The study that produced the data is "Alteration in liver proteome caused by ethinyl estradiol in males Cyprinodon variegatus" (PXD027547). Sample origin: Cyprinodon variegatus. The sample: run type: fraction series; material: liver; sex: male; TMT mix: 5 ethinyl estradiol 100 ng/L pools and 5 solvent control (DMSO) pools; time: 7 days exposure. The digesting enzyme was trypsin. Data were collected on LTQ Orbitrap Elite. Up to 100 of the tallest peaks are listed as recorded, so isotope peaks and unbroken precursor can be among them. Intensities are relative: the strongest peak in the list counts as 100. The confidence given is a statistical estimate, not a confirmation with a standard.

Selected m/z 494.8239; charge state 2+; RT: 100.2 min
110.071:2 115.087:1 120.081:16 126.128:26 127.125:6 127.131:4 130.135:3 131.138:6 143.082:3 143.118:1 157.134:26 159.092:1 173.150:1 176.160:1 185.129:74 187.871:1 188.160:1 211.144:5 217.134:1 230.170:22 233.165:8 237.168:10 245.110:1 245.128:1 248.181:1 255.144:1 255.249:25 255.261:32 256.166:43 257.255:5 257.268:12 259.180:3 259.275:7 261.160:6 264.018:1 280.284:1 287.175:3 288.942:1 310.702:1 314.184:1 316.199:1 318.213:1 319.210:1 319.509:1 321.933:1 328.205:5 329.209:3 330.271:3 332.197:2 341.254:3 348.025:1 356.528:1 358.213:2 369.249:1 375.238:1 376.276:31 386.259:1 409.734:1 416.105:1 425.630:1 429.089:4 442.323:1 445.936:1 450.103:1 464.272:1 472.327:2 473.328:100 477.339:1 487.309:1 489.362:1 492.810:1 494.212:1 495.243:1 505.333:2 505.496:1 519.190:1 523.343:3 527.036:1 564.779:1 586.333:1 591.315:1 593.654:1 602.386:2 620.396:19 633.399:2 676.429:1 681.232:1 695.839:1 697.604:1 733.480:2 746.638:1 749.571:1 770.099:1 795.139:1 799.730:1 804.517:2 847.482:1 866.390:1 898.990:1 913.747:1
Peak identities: y1 (376.276); y2 (473.328); y3 (620.396); y4 (733.480); y5 (804.517); b2 (185.129); b3 (256.166); b4 (369.249); y3-H2O (602.386); a2 (157.134); a4 (341.254); internal AA-CO (115.087); internal AA (143.082); internal FP-CO (217.134); internal LF-CO (233.165); internal FP (245.128); internal LF (261.160); internal ALF (332.197); internal LFP (358.213); imm F (120.081); tag ion (230.170); tag reporter (126.128); tag reporter (127.125); tag reporter (127.131); tag reporter (130.135); tag reporter (131.138)
Likeliest peptide: IAALFPK[TMT6plex]
Probability: 0.98
Elemental formula: C46[13C]4H82N9[15N]O10 | Theoretical neutral mass: 987.6320 Da | Matched intensity: 70% | Protein match: Alpha-1,4 glucan phosphorylase (A0A3Q2CIL7) | Protein positions: 458-464 | Organism: Cyprinodon variegatus